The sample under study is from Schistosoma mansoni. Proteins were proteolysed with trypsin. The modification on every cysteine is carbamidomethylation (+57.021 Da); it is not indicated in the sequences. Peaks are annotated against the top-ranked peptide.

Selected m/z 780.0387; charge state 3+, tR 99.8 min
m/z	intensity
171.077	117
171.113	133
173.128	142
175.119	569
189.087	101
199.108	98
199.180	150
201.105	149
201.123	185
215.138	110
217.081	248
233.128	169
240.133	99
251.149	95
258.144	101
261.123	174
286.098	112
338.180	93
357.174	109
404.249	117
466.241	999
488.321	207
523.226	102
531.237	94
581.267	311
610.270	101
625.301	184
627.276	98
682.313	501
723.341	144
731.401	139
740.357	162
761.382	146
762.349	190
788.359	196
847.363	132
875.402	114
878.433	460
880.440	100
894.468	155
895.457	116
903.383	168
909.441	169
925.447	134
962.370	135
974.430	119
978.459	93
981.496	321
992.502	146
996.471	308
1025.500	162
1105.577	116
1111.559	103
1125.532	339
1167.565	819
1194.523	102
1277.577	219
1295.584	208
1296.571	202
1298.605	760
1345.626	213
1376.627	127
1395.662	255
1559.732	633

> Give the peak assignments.
mz,ion
175.12,y1
466.24,y4
581.27,y5
682.31,y6
878.43,y8
1025.50,y9
217.08,b2
740.36,b7
925.45,b9
996.47,b10
1559.73,b15
762.35,y7-NH3
1395.66,y13-H2O
286.10,b3-H2O
978.46,b10-H2O
1194.52,b12-H2O
1295.58,b13-H2O
1296.57,b13-NH3
189.09,a2
171.11,int PT-CO
173.13,int SI-CO
199.11,int PT
201.12,int SI
251.15,int IH
338.18,int SIH

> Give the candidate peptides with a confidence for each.
TDSVSIHGQAESTFVPTDSGFR, probability 98%

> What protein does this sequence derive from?
CD36-like class B scavenger receptor (Q304T1), residues 482 to 503; the same sequence is also encoded elsewhere (other genes: 1).

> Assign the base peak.
Peak m/z 466.241 -> y4: the last 4 residues (SGFR), charge 1+.

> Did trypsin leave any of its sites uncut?
No missed cleavages.

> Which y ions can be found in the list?
y1, y4, y5, y6, y8 and y9.